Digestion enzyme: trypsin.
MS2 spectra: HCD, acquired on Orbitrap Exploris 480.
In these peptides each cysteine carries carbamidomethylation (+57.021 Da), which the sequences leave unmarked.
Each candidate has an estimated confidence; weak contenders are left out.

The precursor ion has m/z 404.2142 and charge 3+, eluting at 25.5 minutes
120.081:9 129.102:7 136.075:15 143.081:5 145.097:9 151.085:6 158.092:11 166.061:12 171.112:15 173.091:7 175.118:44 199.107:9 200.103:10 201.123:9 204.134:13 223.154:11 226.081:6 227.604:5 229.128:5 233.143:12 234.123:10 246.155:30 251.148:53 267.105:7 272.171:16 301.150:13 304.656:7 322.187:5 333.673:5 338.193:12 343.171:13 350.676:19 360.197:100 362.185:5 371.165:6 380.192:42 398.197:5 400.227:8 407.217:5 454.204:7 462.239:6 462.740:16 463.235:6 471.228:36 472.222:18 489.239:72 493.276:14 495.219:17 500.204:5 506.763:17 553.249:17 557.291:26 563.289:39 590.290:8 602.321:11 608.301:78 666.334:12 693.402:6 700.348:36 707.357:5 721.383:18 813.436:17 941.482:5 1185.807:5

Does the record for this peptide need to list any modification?
No, none.

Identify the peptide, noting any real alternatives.
PTAQIHYQPR (99%)

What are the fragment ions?
y1 +R at 175.118 | y2 +P at 272.171 | y3 +Q at 400.227 | y4 +Y at 563.289 | y5 +H at 700.348 | y5^2 at 350.676 | y6 +I at 813.436 | y6^2 at 407.217 | y7 +Q at 941.482 | y8^2 +A at 506.763 | y9^2 +T at 557.291 | b2 +PT at 199.107 | b4 +AQ at 398.197 | y1-17 at 158.092 | y7-17^2 at 462.740 | b4-18 at 380.192 | b5-18 at 493.276 | a2 at 171.112 | internal TAQ at 301.150 | immonium Y at 136.075
Likely also present: LHELDLENAR, charge 3, m/z 403.88; its peaks: y2 at 246.155 | b2 at 251.148 | y3 at 360.197 | y4 at 489.239 | y5 at 602.321 | b5 at 608.301 | b6 at 721.383